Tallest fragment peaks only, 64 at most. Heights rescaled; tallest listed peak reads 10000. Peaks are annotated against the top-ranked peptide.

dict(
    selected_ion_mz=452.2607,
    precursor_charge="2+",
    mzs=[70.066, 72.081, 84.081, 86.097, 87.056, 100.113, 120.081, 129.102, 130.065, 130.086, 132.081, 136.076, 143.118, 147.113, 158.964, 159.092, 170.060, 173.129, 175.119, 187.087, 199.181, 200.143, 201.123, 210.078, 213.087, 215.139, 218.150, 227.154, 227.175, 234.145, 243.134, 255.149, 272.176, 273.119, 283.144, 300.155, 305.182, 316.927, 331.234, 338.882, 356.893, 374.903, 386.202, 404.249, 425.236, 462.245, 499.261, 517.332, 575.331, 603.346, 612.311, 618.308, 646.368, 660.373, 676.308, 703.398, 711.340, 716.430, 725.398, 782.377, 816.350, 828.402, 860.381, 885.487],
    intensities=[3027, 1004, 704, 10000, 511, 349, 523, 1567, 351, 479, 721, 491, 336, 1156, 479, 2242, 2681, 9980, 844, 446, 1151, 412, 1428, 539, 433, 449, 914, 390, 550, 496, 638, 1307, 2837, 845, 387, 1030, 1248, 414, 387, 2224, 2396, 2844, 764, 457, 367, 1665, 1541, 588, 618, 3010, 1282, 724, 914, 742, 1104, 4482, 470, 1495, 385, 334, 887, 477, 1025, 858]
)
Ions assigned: y1+ (147.113), y2+ (234.145), y3+ (305.182), y4+ (404.249), y5+ (517.332), y7+ (703.398), b2+ (201.123), y1-H2O+ (129.102), y1-NH3+ (130.086), a2+ (173.129), IGE internal (300.155), immonium V (72.081), immonium K-NH3 (84.081), immonium L/I (86.097)
Interpretation: SIGELVASK [confident, 99%]
Intensity explained: 41%
Bond coverage: 6 of 8
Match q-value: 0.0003
Neutral mass: 902.507 Da
Order taken from the database: S1-I2, G3-E4

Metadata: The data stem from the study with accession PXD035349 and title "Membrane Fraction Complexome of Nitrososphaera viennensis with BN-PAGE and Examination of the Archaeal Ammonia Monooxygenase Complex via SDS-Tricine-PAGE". The sample is from Nitrososphaera viennensis EN76. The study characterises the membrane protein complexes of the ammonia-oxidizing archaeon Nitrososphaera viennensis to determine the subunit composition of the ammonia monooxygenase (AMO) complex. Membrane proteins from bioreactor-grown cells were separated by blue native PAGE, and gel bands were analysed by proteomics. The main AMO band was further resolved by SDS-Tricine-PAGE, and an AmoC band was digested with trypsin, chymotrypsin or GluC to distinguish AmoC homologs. Sample details: strain: EN76; material: membrane fraction; medium: freshwater medium with ammonium chloride and pyruvate; setting: continuous bioreactor culture; extract: n-dodecyl-beta-D-maltoside solubilised membrane proteins, gel bands. Digested with trypsin. The spectra were recorded on Q Exactive HF. Fragment m/z values are singly charged equivalents where a charge could be assigned, and as recorded otherwise.